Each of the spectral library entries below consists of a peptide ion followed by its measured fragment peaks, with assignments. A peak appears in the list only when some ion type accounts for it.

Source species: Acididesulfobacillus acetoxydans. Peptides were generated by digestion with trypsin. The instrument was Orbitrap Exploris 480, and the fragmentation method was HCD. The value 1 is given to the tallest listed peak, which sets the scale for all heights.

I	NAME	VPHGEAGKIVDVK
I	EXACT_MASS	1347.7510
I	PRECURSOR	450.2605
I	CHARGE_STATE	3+
Ion m/z      Intensity    annotation
110.072      0.365        H immonium
129.103      1.000        y1-H2O
130.087      0.210        y1-NH3
147.113      0.498        y1
169.135      0.167        a2
195.089      0.073        internal HG
197.130      0.088        b2
235.121      0.174        internal PH
246.183      0.800        y2
384.887      0.071        y11 3+
417.239      0.184        y12 3+
417.570      0.201        y12 3+ iso1
442.270      0.074        y4-H2O
443.261      0.135        y4-NH3
460.281      0.128        y4
508.297      0.122        y10 2+
552.299      0.079        b11 2+
573.368      0.140        y5
576.828      0.311        y11 2+
625.358      0.113        y12 2+
Estimated probability: 0.99